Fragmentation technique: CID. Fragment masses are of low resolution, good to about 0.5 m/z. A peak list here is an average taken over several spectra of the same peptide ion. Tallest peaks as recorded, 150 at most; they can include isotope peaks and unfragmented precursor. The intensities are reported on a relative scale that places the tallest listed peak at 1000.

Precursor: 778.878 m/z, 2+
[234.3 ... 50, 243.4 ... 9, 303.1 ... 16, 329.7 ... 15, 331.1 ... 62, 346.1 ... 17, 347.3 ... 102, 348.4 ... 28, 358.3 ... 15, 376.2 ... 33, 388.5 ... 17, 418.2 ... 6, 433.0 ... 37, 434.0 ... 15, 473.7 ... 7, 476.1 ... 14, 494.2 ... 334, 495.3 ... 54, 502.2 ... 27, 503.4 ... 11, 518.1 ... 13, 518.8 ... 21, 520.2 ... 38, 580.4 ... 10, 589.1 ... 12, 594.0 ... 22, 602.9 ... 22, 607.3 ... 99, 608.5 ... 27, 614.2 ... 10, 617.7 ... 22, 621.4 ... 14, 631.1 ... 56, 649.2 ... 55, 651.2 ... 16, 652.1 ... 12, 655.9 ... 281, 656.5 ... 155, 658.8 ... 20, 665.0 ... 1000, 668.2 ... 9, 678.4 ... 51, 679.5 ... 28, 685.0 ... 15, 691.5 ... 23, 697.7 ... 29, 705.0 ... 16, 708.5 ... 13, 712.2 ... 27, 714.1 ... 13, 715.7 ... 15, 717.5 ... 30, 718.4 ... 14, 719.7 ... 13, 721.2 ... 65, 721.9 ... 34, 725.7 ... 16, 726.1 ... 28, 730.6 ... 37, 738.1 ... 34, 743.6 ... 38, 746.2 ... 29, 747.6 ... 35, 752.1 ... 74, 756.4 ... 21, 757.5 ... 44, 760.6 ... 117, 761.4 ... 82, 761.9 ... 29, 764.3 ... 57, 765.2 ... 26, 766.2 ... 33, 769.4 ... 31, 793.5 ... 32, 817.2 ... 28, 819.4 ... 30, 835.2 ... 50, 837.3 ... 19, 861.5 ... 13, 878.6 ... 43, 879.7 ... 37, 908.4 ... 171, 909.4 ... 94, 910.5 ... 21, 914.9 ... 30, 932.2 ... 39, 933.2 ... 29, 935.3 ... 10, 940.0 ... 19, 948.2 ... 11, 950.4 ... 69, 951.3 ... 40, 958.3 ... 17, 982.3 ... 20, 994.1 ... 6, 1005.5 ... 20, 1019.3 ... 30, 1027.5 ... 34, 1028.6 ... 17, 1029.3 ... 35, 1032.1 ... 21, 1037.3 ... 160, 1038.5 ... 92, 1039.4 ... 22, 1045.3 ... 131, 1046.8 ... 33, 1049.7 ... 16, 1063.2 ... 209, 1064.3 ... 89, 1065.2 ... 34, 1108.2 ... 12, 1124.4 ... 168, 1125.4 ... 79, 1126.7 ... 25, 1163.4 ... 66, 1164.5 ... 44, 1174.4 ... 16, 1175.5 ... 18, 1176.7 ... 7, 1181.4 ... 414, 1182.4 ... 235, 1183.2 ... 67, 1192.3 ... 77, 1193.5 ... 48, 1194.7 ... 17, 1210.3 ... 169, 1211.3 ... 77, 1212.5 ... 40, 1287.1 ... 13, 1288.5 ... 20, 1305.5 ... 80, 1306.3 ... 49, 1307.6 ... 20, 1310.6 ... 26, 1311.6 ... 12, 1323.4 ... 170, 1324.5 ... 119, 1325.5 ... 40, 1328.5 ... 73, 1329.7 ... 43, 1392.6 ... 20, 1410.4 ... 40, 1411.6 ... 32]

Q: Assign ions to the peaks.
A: y3 +LSK = 347.3; y4 +F = 494.2; y5 +L = 607.3; y6 +A = 678.4; y8 +DD = 908.4; y9 +E = 1037.3; y10 +S = 1124.4; y11 +G = 1181.4; y12 +F = 1328.5; y12++ = 665.0; b3 +DLF = 376.2; b4 +G = 433.0; b5 +S = 520.2; b6 +E = 649.2; b7 +D = 764.3; b9 +DA = 950.4; b10 +L = 1063.2; b11 +F = 1210.3; b12 +L = 1323.4; b13 +S = 1410.4; y9-H2O = 1019.3; y11-H2O = 1163.4; y12-H2O++ = 655.9; b5-H2O = 502.2; b6-H2O = 631.1; b7-H2O = 746.2; b9-H2O = 932.2; b10-H2O = 1045.3; b11-H2O = 1192.3; b12-H2O = 1305.5; b4 iso1 = 434.0; y4 iso1 = 495.3; b5-H2O iso1 = 503.4; y6 iso1 = 679.5; b7 iso1 = 765.2; y8 iso1 = 909.4; b9-H2O iso1 = 933.2; b9 iso1 = 951.3; y9 iso1 = 1038.5; b10 iso1 = 1064.3; y10 iso1 = 1125.4; y11 iso1 = 1182.4; b11-H2O iso1 = 1193.5; b11 iso1 = 1211.3; b12-H2O iso1 = 1306.3; b12 iso1 = 1324.5; y12 iso1 = 1329.7; b13 iso1 = 1411.6

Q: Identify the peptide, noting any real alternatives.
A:
- DLFGSEDDALFLSK [99%]

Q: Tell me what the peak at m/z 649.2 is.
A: At m/z 649.2: b6, corresponding to the first 6 residues (DLFGSE), charge 1+.